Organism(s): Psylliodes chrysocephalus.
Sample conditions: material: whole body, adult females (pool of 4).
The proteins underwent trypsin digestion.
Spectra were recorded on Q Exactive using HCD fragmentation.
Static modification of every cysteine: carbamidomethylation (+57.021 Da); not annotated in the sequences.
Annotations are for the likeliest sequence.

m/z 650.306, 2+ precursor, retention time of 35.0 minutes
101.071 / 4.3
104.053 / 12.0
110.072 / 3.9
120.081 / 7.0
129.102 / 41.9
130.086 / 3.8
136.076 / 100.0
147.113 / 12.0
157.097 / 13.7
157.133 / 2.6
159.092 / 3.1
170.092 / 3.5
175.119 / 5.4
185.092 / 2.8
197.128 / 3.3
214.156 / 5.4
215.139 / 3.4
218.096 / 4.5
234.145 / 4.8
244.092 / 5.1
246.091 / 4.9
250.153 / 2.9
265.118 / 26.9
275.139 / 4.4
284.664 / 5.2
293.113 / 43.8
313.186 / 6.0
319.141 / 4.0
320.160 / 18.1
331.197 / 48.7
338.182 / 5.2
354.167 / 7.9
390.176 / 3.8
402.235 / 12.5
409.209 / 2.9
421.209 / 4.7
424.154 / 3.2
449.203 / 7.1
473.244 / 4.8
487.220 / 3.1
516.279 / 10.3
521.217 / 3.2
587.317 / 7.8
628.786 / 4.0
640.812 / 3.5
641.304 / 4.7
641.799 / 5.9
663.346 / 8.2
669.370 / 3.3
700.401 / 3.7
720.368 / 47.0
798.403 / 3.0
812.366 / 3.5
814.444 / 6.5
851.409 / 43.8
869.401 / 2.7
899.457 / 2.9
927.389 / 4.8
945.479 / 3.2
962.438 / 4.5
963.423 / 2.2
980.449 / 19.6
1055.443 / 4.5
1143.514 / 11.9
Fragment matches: 136.076 Imm-Y, 331.197 y3+, 720.368 y7+, 293.113 internal YE, 851.409 y8+, 129.102 a2+, 265.118 internal YE-CO, 980.449 y9+, 320.160 b3+, 157.097 b2+, 402.235 y4+, 147.113 y1+, 104.053 Imm-M, 1143.514 y10+, 516.279 y5+, 663.346 y6+, 449.203 b4+, 120.081 Imm-F, 313.186 y3-H2O+, 641.799 precursor-H2O++ M+1, 234.145 y2+, 421.209 a4+, 641.304 precursor-H2O++, 962.438 y9-H2O+, 319.141 internal GFN, 130.086 y1-NH3+, 390.176 internal GFNA, 424.154 internal YEM, 185.092 internal PS, 963.423 y9-NH3+
Shortlist: {"GVYEMGFNAPSK": "99%"}
Modified residues: none
Chemical formula: C58H86N14O18S
Monoisotopic mass: 1298.5965 Da
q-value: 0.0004
Protein match: RNA helicase (PSYICH_LOCUS6278, A0A9P0CRV1)
Protein's organism: Psylliodes chrysocephalus
Residues whose order the peaks leave open: G1-V2